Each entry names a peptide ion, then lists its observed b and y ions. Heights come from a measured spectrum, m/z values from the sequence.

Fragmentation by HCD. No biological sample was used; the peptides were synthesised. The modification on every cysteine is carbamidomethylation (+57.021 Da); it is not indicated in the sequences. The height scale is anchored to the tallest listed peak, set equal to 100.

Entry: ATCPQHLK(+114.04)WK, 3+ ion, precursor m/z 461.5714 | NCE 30
147.1128   30.0 y1
173.0921   22.0 b2
333.1921   17.0 y2
413.2401   7.0 y5^2+
477.2694   5.0 y6^2+
525.7958   100.0 y7^2+
575.3300   19.0 y3
605.8111   54.0 y8^2+
656.3350   13.0 y9^2+
688.4141   22.0 y4
808.3770   12.0 b7
825.4730   30.0 y5
953.5316   5.0 y6
1050.5844   10.0 y7

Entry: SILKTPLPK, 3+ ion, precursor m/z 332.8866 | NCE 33
147.1128   20.0 y1
201.1234   10.0 b2
227.6548   3.0 y4^2+
244.1656   100.0 y2
314.2074   2.0 b3
342.2262   3.0 y6^2+
357.2496   7.0 y3
442.3024   2.0 b4
454.3024   16.0 y4
455.3102   4.0 y8^2+
543.3501   6.0 b5
555.3501   18.0 y5
640.4028   1.0 b6
683.4450   6.0 y6
796.5291   1.0 y7

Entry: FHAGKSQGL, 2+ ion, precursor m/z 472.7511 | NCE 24
189.1234   3.0 y2
285.1346   94.0 b2
317.1819   1.0 y3
356.1717   19.0 b3
378.6930   4.0 b7^2+
399.2169   73.0 y8^2+
404.2140   4.0 y4
407.2037   4.0 b8^2+
532.3090   2.0 y5
541.2881   2.0 b5
589.3304   22.0 y6
660.3675   100.0 y7
756.3787   2.0 b7
797.4265   1.0 y8